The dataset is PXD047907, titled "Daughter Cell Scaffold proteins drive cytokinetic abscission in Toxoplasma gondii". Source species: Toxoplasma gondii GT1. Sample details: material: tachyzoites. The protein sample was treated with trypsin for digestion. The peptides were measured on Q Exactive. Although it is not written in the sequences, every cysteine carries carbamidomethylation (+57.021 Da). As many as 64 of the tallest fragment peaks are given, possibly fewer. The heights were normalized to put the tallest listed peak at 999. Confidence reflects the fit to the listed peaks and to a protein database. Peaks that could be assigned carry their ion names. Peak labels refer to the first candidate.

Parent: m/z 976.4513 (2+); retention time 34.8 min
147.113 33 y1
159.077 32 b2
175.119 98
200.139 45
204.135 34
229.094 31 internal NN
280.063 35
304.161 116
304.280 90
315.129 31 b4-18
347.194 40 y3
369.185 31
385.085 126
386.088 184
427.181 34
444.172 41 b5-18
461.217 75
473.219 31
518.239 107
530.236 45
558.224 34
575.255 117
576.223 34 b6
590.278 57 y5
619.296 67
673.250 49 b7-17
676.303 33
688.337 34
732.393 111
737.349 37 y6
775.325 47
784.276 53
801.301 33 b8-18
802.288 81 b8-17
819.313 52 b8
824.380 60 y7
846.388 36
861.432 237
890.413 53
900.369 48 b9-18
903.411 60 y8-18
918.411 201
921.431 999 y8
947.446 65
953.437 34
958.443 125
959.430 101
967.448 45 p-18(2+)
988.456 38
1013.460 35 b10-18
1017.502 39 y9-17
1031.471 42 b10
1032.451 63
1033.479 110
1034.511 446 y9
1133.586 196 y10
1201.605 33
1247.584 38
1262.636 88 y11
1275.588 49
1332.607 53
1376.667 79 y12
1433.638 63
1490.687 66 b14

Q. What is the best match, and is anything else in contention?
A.
1. TGSSENNEVLPSFQDAEK	near certain

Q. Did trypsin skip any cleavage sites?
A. No missed cleavages.